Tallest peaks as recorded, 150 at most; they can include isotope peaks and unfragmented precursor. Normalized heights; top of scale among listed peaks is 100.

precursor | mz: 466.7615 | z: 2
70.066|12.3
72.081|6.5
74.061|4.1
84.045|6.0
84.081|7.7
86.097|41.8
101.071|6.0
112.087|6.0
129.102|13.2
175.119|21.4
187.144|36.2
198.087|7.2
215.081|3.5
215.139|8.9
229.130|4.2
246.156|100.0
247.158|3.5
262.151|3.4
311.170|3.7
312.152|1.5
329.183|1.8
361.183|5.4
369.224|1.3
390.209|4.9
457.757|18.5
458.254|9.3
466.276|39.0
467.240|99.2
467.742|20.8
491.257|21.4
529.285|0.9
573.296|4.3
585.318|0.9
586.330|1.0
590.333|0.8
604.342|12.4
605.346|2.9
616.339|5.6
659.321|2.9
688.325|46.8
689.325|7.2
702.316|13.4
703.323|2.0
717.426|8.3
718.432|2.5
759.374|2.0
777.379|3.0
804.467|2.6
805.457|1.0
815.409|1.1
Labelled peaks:
immonium T: 74.061
immonium Q-NH3: 84.045
immonium L/I: 86.097
a1: 101.071
immonium R-NH3: 112.087
y1: 175.119
b2-H2O: 198.087
y2: 262.151
b3-H2O: 311.170
b3-NH3: 312.152
b3: 329.183
y3: 390.209
precursor-H2O++: 457.757
y4: 491.257
y5-H2O: 586.330
y5: 604.342
y5 isotope: 605.346
y6: 717.426
y6 isotope: 718.432
First choice: QSLLTQSR - very high
PTMs: none
Chemical formula: C38H69N13O14
Monoisotopic mass: 931.5087 Da
Precursor mass error: -0.3 ppm
Bond coverage: 6 of 7
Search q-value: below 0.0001
Protein: Protein TANC1 (Tanc1, Q0VGY8)
Taxon: Mus musculus
Order taken from the database: Q1-S2

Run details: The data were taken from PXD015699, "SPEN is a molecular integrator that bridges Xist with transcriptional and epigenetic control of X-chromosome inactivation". Organism: Mus musculus. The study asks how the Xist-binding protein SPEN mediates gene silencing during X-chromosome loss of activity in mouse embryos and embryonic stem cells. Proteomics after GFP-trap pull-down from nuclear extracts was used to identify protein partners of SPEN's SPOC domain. Protease used: trypsin. Instrument: Q Exactive HF-X (fragmentation by HCD).